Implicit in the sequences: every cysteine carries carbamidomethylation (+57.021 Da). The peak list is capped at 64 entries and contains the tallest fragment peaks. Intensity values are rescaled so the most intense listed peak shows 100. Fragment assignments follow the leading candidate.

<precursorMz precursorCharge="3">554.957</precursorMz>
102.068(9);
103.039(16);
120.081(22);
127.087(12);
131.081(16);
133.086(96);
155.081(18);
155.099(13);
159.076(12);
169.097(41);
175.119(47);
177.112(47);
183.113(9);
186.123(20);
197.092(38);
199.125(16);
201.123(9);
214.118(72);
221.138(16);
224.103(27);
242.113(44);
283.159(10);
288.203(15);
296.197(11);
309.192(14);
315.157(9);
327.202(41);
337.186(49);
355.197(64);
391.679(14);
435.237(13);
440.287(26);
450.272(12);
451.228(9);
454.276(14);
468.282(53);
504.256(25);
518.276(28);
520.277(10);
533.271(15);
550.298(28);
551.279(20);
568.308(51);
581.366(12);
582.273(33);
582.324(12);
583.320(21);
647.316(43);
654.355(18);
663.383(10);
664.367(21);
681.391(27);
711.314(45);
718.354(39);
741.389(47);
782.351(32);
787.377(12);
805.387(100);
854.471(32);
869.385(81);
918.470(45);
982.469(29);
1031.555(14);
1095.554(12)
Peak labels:
805.39 → y7-CH4SO
869.39 → y7
214.12 → b2
355.20 → int(PGSI)
468.28 → int(PGSII)
568.31 → b6
175.12 → y1
918.47 → y8-CH4SO
711.31 → y5
242.11 → int(PGS)
647.32 → y5-CH4SO
718.35 → y6-CH4SO
197.09 → b2-NH3
582.27 → y4
782.35 → y6
982.47 → y8
518.28 → y4-CH4SO
550.30 → b6-H2O
681.39 → b7
224.10 → int(PGS-H2O)
664.37 → b7-NH3
186.12 → a2
551.28 → b6-NH3
288.20 → y2
1031.56 → y9-CH4SO
391.68 → y6^2
435.24 → y3
581.37 → int(PGSIIL)
1095.55 → y9
663.38 → b7-H2O
Rank 1: VNPGSIILSAEM[Oxidation]M[Oxidation]LR (50%) / VNPGSLILSAEM[Oxidation]M[Oxidation]LR (50%)
I/L variants: identical fragment masses.
Neutral mass: 1661.849 Da

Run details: The proteins underwent trypsin digestion. For these measurements the instrument was Q Exactive HF.